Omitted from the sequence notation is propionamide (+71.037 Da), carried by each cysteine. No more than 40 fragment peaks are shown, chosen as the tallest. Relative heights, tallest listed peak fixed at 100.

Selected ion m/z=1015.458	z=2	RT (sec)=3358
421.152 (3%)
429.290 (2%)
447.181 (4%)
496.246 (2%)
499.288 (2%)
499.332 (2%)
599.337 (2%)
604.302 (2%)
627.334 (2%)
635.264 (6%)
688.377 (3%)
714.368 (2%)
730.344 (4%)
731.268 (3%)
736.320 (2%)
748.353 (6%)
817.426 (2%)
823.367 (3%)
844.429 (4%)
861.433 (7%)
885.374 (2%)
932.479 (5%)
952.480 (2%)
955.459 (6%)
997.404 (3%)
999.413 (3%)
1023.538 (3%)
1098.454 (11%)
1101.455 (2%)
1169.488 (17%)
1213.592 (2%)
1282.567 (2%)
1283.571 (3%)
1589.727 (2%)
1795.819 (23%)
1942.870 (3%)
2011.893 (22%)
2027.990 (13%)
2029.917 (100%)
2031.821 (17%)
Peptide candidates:
#1 FSPDSTLLATCSADQTCK 99%
Elemental formula: C84H136N22O32S2 | Intensity explained: 64% | Bond coverage: 9 of 17 | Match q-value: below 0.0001 | Precursor neutral mass: 2028.901 Da | Order taken from the database: F1-S2, P3-D4, S5-T6, A13-K18
Labelled peaks:
y6	736.320
y7 +S	823.367
y8 +C	997.404
y9 +T	1098.454
y10 +A	1169.488
y11 +L	1282.567
y16	1795.819
b4	447.181
b6 +ST	635.264
b7 +L	748.353
b8 +L	861.433
b9 +A	932.479
b7-H2O	730.344
precursor	2029.917
int(PDSTLL)	627.334

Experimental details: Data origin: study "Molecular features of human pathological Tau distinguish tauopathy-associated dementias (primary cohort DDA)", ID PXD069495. The sample was taken from Homo sapiens. Experimental condition: material: cerebral cortex; clinical group: chronic traumatic encephalopathy; extract: sarkosyl-insoluble fraction. The digestion used trypsin. MS used: timsTOF Pro.